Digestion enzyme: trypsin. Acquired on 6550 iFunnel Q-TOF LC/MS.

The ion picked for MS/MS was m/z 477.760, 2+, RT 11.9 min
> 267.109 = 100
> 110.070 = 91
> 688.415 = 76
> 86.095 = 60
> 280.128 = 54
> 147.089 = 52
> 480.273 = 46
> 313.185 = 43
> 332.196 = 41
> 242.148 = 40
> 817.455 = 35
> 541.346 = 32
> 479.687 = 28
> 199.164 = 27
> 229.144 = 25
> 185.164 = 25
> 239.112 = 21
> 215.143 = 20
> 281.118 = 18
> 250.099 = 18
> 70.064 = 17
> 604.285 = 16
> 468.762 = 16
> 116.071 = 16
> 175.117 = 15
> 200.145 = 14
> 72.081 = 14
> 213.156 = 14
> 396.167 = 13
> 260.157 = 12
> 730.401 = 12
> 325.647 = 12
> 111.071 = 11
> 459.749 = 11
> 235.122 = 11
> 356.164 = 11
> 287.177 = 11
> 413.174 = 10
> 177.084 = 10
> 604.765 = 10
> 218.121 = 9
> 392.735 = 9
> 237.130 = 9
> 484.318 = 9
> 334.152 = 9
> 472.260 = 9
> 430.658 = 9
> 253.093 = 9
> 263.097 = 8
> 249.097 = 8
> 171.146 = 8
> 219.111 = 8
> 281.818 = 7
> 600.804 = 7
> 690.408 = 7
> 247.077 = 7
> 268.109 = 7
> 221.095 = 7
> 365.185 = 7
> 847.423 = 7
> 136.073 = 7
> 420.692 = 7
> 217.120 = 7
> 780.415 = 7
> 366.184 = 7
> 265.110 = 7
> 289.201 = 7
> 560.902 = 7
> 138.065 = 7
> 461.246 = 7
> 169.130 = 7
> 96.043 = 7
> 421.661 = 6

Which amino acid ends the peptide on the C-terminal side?
It is arginine (R).

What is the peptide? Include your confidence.
HEFGPVLR
Est. probability: 99%

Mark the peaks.
175.117 is y1 | 484.318 is y4 | 541.346 is y5 | 688.415 is y6 | 817.455 is y7 | 267.109 is b2 | 780.415 is b7 | 249.097 is b2-18 | 396.167 is b3-18 | 239.112 is a2 | 468.762 is parent-18^2+ | 70.064 is imm. P | 72.081 is imm. V | 86.095 is imm. L/I | 110.070 is imm. H | 111.071 is imm. H iso1

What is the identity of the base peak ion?
Ion b2 is the peak at m/z 267.109: the first 2 residues (HE), charge 1+.

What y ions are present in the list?
y1, y4, y5, y6 and y7.

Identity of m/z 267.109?
m/z 267.109 is due to b2, that is, the first 2 residues (HE), charge 1+.